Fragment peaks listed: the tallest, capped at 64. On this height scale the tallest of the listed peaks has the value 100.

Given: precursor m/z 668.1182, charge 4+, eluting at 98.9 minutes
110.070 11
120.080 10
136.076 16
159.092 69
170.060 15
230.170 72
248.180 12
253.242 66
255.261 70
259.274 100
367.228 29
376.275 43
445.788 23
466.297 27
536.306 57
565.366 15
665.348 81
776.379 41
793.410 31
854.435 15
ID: (+229.16)-HVVC(+57.02)EK(+229.16)PLAPTWQEC(+57.02)K(+229.16)
Certainty: confident
Modifications: a TMT 6/10/11-plex tag on the N-terminus, carbamidomethylation on C4, a TMT 6/10/11-plex tag on K6, carbamidomethylation on C15 and a TMT 6/10/11-plex tag on K16; Elemental formula: C111[13C]12H196N27[15N]3O31S2; Theoretical neutral mass: 2668.4438 Da; Share of listed intensity explained: 61%; Cleavages seen: 8 of 15; Source protein: Trans-1,2-dihydrobenzene-1,2-diol dehydrogenase (MGAL_10B091397, A0A8B6GTY8); Position in protein: 98-113; Species: Mytilus galloprovincialis; Neutral mass: 2668.444 Da
Fragment matches:
376.275  y1
536.306  y2
665.348  y3
793.410  y4
367.228  b1
466.297  b2
565.366  b3
854.435  b5
776.379  y4-17
110.070  immonium H
159.092  immonium W
230.170  whole tag

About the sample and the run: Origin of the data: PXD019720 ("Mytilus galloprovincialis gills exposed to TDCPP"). The sample under study is from Mytilus galloprovincialis. Conditions of this sample: run type: fraction series; material: gills; mixed conditions: control, solvent control (acetone) and TDCPP 10 µg/L at 7 and 28 days; extract: high pH reversed-phase peptide fraction; fraction: fraction 6. Enzyme used for proteolysis: trypsin. MS/MS acquired on LTQ Orbitrap Elite.